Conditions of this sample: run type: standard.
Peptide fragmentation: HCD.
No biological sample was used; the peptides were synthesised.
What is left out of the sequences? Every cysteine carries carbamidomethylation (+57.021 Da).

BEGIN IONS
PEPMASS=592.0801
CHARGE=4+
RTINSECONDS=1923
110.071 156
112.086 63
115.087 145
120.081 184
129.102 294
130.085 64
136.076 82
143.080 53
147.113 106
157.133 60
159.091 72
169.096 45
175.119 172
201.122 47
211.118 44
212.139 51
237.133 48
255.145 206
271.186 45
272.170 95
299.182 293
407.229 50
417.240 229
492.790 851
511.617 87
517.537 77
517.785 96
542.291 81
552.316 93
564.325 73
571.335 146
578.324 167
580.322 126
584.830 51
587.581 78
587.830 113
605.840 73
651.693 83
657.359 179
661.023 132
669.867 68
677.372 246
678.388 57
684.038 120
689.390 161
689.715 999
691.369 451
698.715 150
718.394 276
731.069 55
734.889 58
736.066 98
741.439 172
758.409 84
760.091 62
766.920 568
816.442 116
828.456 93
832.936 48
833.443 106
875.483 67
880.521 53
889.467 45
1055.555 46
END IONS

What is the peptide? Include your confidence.
AARPPSPRPPGAPESRGLWLPR (0.99)

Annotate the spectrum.
y19+++ 689.715, y8++ 492.790, y14++ 766.920, b14++ 691.369, b3 299.182, y13++ 718.394, b7 677.372, b8++ 417.240, y2-NH3 255.145, y18+++ 657.359, y6 741.439, y1 175.119, b12++ 578.324, b20+++ 698.715, y4 571.335, a2 115.087, b19+++ 661.023, b6 580.322, b8-NH3 816.442, parent-NH3++++ 587.830, y19++++ M+1 517.785, y2 272.170, y14+++ 511.617, y14-NH3++ 758.409, b16+++ 542.291, parent-H2O++++ 587.581, y19++++ 517.537, y10++ 605.840, immonium W 159.091, y12++ 669.867, immonium R-NH3 112.086, b15++ 734.889, b21+++ 731.069, y7-NH3 880.521, b2 143.080, b17-NH3++ 832.936, internal AP 169.096, a3 271.186, b18-NH3++ 889.467